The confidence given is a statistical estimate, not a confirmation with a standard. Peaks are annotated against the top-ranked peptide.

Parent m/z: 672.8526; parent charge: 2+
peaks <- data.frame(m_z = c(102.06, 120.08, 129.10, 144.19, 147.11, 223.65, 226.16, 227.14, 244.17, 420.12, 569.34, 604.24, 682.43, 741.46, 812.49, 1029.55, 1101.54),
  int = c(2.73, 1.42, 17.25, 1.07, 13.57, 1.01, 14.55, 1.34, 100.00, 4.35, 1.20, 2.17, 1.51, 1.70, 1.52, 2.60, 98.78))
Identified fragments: y1 +K at 147.11 | y2 +P at 244.17 | y6 at 741.46 | y7 +A at 812.49 | b3 +C(pyrocam)FE at 420.12 | b5 +LA at 604.24 | b9 at 1101.54 | y1-H2O at 129.10 | y2-H2O at 226.16 | y2-NH3 at 227.14 | immonium E at 102.06 | immonium F at 120.08
Likeliest peptide: C(pyrocam)FELALRIDPK, fair
Precursor neutral mass: 1343.691 Da

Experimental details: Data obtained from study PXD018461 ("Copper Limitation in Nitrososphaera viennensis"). The sample material stems from Nitrososphaera viennensis EN76. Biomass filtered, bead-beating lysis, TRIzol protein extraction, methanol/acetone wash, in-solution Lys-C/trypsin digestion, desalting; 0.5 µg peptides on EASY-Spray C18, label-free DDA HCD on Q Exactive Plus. Proteolytic enzyme: trypsin. Spectrometer: Q Exactive Plus. Fragment m/z values are singly charged equivalents where a charge could be assigned, and as recorded otherwise.